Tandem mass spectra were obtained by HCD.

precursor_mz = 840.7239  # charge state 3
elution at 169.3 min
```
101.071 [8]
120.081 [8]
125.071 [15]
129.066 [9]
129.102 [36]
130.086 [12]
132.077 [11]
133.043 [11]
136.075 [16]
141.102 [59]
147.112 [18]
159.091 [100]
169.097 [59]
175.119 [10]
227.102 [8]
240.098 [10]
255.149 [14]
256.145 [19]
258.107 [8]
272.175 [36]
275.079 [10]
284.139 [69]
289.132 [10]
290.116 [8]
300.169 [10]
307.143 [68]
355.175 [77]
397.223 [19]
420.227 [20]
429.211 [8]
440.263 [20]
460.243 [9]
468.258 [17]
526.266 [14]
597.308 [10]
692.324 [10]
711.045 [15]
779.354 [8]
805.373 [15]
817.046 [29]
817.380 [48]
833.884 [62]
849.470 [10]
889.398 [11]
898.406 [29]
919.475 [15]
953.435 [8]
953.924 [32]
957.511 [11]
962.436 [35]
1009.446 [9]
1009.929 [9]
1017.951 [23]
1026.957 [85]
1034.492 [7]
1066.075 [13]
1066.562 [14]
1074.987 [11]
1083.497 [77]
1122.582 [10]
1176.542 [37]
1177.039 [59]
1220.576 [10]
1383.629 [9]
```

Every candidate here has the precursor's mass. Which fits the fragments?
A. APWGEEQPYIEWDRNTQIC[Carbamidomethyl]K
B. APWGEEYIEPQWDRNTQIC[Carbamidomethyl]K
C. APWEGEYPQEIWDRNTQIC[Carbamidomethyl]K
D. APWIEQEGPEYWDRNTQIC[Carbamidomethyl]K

D - APWIEQEGPEYWDRNTQIC[Carbamidomethyl]K. The b and y ion matches total 11 for A, 11 for B, 11 for C and 20 for D.

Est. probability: 0.99
Assignments:
101.07: immonium Q
129.10: y1-H2O
130.09: y1-NH3
133.04: immonium C(cam)
136.08: immonium Y
141.10: a2
147.11: y1
159.09: immonium W
169.10: b2
227.10: internal PE
240.10: internal EQ-H2O
256.15: internal PW-CO
258.11: internal EQ
272.18: internal WI-CO
284.14: internal PW
289.13: y2-H2O
290.12: y2-NH3
300.17: internal WI
307.14: y2
355.18: b3
397.22: internal PWI
420.23: y3
429.21: internal WIE
440.26: a4
460.24: y7++
468.26: b4
526.27: internal PWIE
597.31: b5
692.32: y10++
805.37: y12++
817.05: y19+++
817.38: y19+++ 13C
833.88: y13++
889.40: y14-H2O++
898.41: y14++
919.48: y7
953.44: y15-H2O++
953.92: y15-NH3++
962.44: y15++
1017.95: y16-H2O++
1026.96: y16++
1034.49: y8
1074.99: y17-NH3++
1083.50: y17++
1176.54: y18++
1177.04: y18++ 13C
1220.58: y9
1383.63: y10